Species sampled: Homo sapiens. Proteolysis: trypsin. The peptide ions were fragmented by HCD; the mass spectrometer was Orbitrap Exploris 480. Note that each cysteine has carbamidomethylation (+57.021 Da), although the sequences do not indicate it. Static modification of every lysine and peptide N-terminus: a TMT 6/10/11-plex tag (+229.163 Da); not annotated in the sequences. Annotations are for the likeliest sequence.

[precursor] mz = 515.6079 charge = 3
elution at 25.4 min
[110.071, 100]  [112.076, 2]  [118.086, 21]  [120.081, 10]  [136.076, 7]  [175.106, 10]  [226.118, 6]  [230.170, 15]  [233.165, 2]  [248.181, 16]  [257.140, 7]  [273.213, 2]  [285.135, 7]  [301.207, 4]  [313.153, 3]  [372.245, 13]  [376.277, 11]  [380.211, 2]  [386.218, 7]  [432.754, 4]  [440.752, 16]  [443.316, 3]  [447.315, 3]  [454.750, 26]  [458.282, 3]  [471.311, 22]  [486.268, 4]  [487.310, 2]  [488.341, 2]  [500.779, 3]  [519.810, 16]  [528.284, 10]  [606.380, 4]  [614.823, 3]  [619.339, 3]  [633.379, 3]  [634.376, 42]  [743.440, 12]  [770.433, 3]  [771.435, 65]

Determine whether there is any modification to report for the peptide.
No, none to report.

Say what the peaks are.
118.086 = y1 +V, 175.106 = y2 +G, 301.207 = b1 +A, 372.245 = b2 +A, 471.311 = b3 +V, 634.376 = b4 +Y, 771.435 = b5 +H, 386.218 = b5(2+), 454.750 = b6(2+) +H, 528.284 = b7(2+) +F, 619.339 = b9-18(2+), 273.213 = a1, 443.316 = a3, 606.380 = a4, 743.440 = a5, 257.140 = internal HF-28, 285.135 = internal HF, 110.071 = immonium H, 120.081 = immonium F, 136.076 = immonium Y, 230.170 = whole tag

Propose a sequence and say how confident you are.
AAVYHHFISDGV (99%)

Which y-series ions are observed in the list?
y1 and y2.

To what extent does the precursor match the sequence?
theoretical_mz=515.6068; error=+2.1 ppm.

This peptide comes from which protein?
Complement C3 (C3, P01024), residues 914 to 925.

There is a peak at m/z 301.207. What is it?
For m/z 301.207, the assignment is b1: the first residue (A), charge 1+.